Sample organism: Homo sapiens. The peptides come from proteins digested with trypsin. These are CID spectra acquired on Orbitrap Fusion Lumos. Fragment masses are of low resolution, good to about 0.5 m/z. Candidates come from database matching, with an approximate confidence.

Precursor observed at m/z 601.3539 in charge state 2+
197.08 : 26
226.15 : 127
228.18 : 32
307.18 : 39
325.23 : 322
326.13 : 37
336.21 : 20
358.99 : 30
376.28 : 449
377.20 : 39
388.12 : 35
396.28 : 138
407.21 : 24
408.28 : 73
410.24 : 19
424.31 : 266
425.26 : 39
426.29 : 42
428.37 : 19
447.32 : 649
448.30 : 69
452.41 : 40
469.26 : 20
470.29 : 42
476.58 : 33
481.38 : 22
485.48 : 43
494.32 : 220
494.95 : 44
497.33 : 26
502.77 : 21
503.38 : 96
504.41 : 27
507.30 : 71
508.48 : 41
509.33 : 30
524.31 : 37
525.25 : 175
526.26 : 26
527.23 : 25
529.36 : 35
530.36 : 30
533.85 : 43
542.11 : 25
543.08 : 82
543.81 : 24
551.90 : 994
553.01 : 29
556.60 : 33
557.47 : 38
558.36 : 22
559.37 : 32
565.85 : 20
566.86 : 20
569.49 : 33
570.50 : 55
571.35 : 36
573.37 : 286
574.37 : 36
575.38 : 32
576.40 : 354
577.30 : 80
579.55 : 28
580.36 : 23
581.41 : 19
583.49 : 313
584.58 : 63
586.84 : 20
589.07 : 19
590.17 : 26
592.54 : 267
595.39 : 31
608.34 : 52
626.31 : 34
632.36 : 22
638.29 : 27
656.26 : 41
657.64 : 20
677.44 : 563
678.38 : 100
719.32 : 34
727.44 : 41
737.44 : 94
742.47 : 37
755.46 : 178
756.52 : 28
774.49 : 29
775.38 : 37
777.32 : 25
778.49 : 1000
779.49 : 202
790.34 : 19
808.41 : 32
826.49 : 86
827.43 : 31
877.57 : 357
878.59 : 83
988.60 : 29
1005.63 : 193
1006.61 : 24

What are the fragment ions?
y5 at 778.49; y8++ at 551.90; y2 at 447.32; y4 at 677.44; y1 at 376.28; y6 at 877.57; y3 at 576.40; b3 at 325.23; precursor-H2O++ at 592.54; b4 at 424.31; y7-H2O++ at 494.32; y5 iso1 at 779.49; y7 at 1005.63; b7 at 755.46; b5 at 525.25; a4 at 396.28; y4 iso1 at 678.38; y7++ at 503.38; b7-H2O at 737.44; b8 at 826.49; y6 iso1 at 878.59; y8-H2O++ at 543.08; y3 iso1 at 577.30; b5-H2O at 507.30; y2 iso1 at 448.30; b6-H2O at 608.34; a7 at 727.44; y1 iso1 at 377.20; b4 iso1 at 425.26; b3-H2O at 307.18; b6 at 626.31; b8-H2O at 808.41; y3-NH3 at 559.37; b8 iso1 at 827.43; y7-NH3 at 988.60; b7 iso1 at 756.52; b2 at 197.08; b5 iso1 at 526.26; y7 iso1 at 1006.61

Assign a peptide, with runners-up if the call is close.
VPQVTTEAK(+229.16), 0.99